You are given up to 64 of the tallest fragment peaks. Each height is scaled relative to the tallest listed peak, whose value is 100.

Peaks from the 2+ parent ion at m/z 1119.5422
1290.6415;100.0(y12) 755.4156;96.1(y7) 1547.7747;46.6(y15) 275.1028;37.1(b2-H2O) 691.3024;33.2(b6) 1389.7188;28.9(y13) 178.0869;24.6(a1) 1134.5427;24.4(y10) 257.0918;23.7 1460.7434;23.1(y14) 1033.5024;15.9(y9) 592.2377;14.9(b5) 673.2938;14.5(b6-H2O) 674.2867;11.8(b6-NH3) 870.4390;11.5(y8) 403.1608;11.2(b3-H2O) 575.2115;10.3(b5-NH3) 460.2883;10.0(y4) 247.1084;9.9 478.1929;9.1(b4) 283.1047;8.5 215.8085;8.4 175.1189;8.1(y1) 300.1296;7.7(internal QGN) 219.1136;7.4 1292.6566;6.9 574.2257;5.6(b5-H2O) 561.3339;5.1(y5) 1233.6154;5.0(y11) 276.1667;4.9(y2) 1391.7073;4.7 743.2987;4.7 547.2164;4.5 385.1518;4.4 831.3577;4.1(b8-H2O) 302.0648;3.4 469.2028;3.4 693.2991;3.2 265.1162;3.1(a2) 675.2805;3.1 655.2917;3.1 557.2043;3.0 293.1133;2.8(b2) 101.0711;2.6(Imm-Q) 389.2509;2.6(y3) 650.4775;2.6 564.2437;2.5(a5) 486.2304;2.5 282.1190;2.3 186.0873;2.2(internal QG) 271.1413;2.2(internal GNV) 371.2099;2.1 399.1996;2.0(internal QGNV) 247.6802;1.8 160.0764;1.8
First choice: [Acetyl]-YSQGNVSAVGVTYDGHTALTR
Probability: 80%
Precursor neutral mass: 2237.070 Da

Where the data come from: Digest: trypsin. Tandem mass spectra were obtained on Q Exactive HF.